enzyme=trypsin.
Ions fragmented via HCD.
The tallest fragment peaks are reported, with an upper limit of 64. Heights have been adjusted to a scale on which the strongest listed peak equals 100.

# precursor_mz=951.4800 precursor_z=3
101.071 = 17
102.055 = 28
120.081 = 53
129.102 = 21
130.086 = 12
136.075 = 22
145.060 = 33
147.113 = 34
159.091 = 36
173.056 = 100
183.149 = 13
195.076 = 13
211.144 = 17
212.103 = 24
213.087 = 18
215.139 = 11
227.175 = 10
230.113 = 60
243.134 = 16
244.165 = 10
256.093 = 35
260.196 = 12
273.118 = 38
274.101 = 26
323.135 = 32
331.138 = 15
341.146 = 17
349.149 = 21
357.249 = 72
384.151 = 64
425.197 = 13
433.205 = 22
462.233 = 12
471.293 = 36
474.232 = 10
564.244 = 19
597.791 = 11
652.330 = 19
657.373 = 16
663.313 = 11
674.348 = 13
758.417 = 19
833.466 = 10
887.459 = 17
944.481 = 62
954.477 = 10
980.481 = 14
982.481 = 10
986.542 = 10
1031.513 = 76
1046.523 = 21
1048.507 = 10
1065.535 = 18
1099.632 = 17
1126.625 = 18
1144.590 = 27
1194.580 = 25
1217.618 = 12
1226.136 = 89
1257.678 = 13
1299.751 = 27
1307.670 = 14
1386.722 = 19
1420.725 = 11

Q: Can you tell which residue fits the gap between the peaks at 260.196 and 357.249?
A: A gap of 97.053 fits proline (P), residue mass 97.053.

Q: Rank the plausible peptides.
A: {"[+43.0058]-ETQPPETVQNWIELLSGETWNPLK": "99%"}

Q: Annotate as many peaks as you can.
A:
mz,ion
101.071,immonium Q
102.055,immonium E
129.102,y(1)-H2O
130.086,y(1)-NH3
145.060,a(1)
147.113,y(1)
159.091,immonium W
173.056,b(1)
183.149,internal PL-CO
211.144,internal PL
212.103,internal NP
215.139,internal IE-CO
227.175,internal LL
230.113,internal TQ
243.134,internal IE
256.093,b(2)-H2O
260.196,y(2)
274.101,b(2)
357.249,y(3)
384.151,b(3)-H2O
471.293,y(4)
652.330,internal PPETVQ
657.373,y(5)
758.417,y(6)
887.459,y(7)
944.481,y(8)
1031.513,y(9)
1144.590,y(10)
1217.618,y(21)-NH3++
1226.136,y(21)++
1257.678,y(11)
1386.722,y(12)

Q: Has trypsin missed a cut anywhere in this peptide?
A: None were missed.